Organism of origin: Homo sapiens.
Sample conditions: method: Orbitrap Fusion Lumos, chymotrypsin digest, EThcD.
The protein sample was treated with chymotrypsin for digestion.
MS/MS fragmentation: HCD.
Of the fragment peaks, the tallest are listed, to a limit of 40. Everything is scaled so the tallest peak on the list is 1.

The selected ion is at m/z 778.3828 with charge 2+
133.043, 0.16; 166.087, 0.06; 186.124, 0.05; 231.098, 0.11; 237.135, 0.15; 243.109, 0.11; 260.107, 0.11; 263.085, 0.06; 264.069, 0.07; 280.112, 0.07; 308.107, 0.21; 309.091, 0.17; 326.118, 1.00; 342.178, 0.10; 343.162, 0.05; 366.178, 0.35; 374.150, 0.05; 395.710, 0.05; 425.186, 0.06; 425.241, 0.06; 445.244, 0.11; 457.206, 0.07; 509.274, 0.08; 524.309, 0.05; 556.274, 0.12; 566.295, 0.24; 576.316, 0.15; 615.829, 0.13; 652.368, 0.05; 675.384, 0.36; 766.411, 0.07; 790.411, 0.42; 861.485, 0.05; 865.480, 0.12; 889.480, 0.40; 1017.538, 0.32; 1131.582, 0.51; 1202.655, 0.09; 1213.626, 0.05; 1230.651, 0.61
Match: VHEPLVDVQNVC(+57.02)F - 0.99
Modified residues: carbamidomethylation on C12
Calculated monoisotopic mass: 1554.7501 Da
Intensity explained: 88%
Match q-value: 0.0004
Neutral mass: 1554.751 Da
Residues whose order the peaks leave open: V1-H2, P4-L5
Annotation:
133.043, 0.16 [imm C(cam)]; 166.087, 0.06 [y1]; 186.124, 0.05 [n/a]; 231.098, 0.11 [n/a]; 237.135, 0.15 [b2]; 243.109, 0.11 [int QN]; 260.107, 0.11 [int VC(+57.02)]; 263.085, 0.06 [n/a]; 264.069, 0.07 [n/a]; 280.112, 0.07 [n/a]; 308.107, 0.21 [y2-H2O]; 309.091, 0.17 [n/a]; 326.118, 1.00 [y2]; 342.178, 0.10 [int VQN]; 343.162, 0.05 [int DVQ]; 366.178, 0.35 [b3]; 374.150, 0.05 [int NVC(+57.02)]; 395.710, 0.05 [b7++]; 425.186, 0.06 [y3]; 425.241, 0.06 [int PLVD]; 445.244, 0.11 [b8++]; 457.206, 0.07 [int DVQN]; 509.274, 0.08 [b9++]; 524.309, 0.05 [int PLVDV]; 556.274, 0.12 [n/a]; 566.295, 0.24 [b10++]; 576.316, 0.15 [b5]; 615.829, 0.13 [b11++]; 652.368, 0.05 [int PLVDVQ]; 675.384, 0.36 [b6]; 766.411, 0.07 [n/a]; 790.411, 0.42 [b7]; 861.485, 0.05 [a8]; 865.480, 0.12 [n/a]; 889.480, 0.40 [b8]; 1017.538, 0.32 [b9]; 1131.582, 0.51 [b10]; 1202.655, 0.09 [a11]; 1213.626, 0.05 [b11-NH3]; 1230.651, 0.61 [b11]